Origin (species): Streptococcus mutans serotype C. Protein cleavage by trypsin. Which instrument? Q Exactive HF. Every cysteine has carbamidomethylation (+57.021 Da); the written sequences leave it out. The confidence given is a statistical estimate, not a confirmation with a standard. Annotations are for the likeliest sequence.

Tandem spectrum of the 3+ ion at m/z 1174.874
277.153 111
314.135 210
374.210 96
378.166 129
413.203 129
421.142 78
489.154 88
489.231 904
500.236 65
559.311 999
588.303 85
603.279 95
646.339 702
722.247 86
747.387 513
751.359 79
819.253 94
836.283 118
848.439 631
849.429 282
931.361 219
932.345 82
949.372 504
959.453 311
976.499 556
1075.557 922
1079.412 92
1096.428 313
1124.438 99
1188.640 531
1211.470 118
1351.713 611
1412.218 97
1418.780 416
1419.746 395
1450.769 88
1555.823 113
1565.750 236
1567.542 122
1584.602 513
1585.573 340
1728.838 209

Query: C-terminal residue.
Lysine (K).

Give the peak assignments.
* 559.31 = y5
* 646.34 = y6
* 747.39 = y7
* 848.44 = y8
* 976.50 = y9
* 1075.56 = y10
* 1188.64 = y11
* 1351.71 = y12
* 1450.77 = y13
* 1728.84 = y15
* 421.14 = b4
* 722.25 = b6
* 836.28 = b7
* 949.37 = b8
* 1096.43 = b9
* 1211.47 = b10
* 1584.60 = b14
* 959.45 = y9-NH3
* 819.25 = b7-NH3
* 931.36 = b8-H2O
* 932.35 = b8-NH3
* 1079.41 = b9-NH3
* 1567.54 = b14-NH3
* 277.15 = int(LY)
* 314.14 = int(PSE)
* 374.21 = int(PLY)
* 378.17 = int(YDV)
* 413.20 = int(PSEV)
* 489.23 = int(PLYD)
* 588.30 = int(PLYDV)

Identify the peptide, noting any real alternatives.
TM[+15.9949]GDDWNLFDGDSNPLYDVYIVQTTSPSEVK (prob. 0.99)

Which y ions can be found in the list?
y5, y6, y7, y8, y9, y10, y11, y12, y13 and y15.